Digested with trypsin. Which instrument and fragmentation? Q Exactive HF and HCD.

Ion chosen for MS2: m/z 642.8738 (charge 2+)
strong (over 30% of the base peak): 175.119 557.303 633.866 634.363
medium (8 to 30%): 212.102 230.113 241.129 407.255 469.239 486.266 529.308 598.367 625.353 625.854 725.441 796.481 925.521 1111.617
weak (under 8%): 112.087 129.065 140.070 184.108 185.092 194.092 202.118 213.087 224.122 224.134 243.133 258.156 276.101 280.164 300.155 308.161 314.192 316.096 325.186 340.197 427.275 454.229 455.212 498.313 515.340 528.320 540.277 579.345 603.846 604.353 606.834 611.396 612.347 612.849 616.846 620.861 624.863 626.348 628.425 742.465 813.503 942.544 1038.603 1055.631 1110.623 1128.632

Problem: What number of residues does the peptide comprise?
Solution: 11 amino acid residues.

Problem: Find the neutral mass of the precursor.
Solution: 1283.733 Da, calculated as (m/z − 1.00728) × 2.

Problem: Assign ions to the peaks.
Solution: y1+ +R = 175.119 | y4+ +ALR = 515.340 | y5+ +L = 628.425 | y6+ +N = 742.465 | y7+ +A = 813.503 | y7++ = 407.255 | y8+ +E = 942.544 | y9+ +I = 1055.631 | y9++ = 528.320 | b2+ +QT = 230.113 | b10+ = 1110.623 | y2-NH3+ = 314.192 | y3-NH3+ = 427.275 | y4-NH3+ = 498.313 | y5-NH3+ = 611.396 | y6-NH3+ = 725.441 | y7-NH3+ = 796.481 | y8-NH3+ = 925.521 | y9-NH3+ = 1038.603 | b2-H2O+ = 212.102 | b2-NH3+ = 213.087 | b3-H2O+ = 325.186 | b4-H2O+ = 454.229 | b4-NH3+ = 455.212 | a2+ = 202.118 | precursor-H2O++ = 633.866 | precursor-NH3++ = 634.363 | int(IE) = 243.133 | R-NH3 immonium = 112.087 | b10+ isotope = 1111.617

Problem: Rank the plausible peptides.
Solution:
- QTIEANLALRR: secure

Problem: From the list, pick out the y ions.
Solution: y1, y4, y5, y6, y7, y8 and y9.

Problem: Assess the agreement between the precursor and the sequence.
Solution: That is an error of +1.6 ppm, since the calculated m/z is 642.8728.

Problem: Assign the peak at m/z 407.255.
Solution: m/z 407.255 is identified as y7++, representing the last 7 residues (ANLALRR), charge 2+.